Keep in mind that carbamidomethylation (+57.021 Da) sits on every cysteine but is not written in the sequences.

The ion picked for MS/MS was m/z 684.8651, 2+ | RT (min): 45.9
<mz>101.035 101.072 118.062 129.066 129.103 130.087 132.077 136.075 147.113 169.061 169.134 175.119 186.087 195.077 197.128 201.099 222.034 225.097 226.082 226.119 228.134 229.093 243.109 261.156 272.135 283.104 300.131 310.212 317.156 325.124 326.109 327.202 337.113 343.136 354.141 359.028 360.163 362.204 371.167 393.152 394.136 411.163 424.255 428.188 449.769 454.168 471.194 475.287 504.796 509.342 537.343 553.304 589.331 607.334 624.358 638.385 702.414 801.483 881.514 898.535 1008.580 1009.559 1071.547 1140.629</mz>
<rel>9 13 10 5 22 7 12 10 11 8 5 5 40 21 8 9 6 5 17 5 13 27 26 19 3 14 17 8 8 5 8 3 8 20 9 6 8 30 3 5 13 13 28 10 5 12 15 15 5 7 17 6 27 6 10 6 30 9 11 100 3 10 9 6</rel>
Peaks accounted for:
| m/z | ion |
|---|---|
| 147.11 | y1 |
| 261.16 | y2 |
| 362.20 | y3 |
| 475.29 | y4 |
| 589.33 | y5 |
| 702.41 | y6 |
| 801.48 | y7 |
| 898.54 | y8 |
| 449.77 | y8++ |
| 1140.63 | y10 |
| 101.04 | b1 |
| 229.09 | b2 |
| 343.14 | b3 |
| 471.19 | b4 |
| 129.10 | y1-H2O |
| 130.09 | y1-NH3 |
| 881.51 | y8-NH3 |
| 1008.58 | y9-H2O |
| 1009.56 | y9-NH3 |
| 504.80 | y9-H2O++ |
| 325.12 | b3-H2O |
| 326.11 | b3-NH3 |
| 454.17 | b4-NH3 |
| 201.10 | a2 |
| 169.13 | int. PV-CO |
| 197.13 | int. PV |
| 226.12 | int. QP |
| 228.13 | int. LN |
| 243.11 | int. QN |
| 310.21 | int. PVL |
| 327.20 | int. VLN |
| 371.17 | int. QNQ |
| 424.26 | int. PVLN |
| 537.34 | int. PVLNI |
| 638.39 | int. PVLNIT |
| 101.07 | immonium Q |
Assignment: (carb)-GQNQPVLNITNK - 0.99
Monoisotopic mass: 1367.7157 Da
Backbone bonds with an ion: 11 of 11
Source protein: Carbamoyl-phosphate synthase [ammonia], mitochondrial (CPS1, P31327)
Location: 317-328
Taxon: Homo sapiens
Stretches of unproven order: none

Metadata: Source species: Homo sapiens. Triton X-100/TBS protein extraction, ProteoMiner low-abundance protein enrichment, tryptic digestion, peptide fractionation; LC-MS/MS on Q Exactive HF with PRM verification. Sample details: material: liver tissue; method: LC-MS/MS, Q Exactive HF. Protease: trypsin. Note that fragmentation was by HCD.